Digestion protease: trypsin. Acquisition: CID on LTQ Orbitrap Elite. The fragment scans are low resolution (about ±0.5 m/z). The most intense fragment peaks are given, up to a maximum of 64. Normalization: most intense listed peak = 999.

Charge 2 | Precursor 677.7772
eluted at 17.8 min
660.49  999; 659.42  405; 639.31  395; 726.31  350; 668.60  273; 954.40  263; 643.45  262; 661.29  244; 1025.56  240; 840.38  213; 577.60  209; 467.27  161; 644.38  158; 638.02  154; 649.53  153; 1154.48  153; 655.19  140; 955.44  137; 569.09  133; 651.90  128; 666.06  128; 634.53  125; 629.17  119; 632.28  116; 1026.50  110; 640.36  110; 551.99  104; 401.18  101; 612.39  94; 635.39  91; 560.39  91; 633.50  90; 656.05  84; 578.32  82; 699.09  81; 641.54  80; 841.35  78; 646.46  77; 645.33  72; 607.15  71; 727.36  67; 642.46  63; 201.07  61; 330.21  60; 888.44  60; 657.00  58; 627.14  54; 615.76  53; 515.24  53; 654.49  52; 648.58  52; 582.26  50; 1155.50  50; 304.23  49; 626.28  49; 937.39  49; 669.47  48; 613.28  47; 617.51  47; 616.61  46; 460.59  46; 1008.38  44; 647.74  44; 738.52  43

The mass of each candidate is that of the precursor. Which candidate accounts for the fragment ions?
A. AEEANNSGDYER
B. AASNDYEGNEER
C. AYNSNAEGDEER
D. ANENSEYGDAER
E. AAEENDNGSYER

A - AEEANNSGDYER. Compare the matched b and y ions: 17 for A, 3 for B, 4 for C, 3 for D and 9 for E.

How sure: near certain
What each peak is: b2 = 201.07; y2 = 304.23; b3 = 330.21; b4 = 401.18; y3 = 467.27; b5 = 515.24; y4 = 582.26; b6 = 629.17; y5 = 639.31; y5+i = 640.36; prec-H2O^2 = 668.60; y6 = 726.31; y6+i = 727.36; y7 = 840.38; y7+i = 841.35; b9 = 888.44; y8-NH3 = 937.39; y8 = 954.40; y8+i = 955.44; y9-NH3 = 1008.38; y9 = 1025.56; y9+i = 1026.50; y10 = 1154.48; y10+i = 1155.50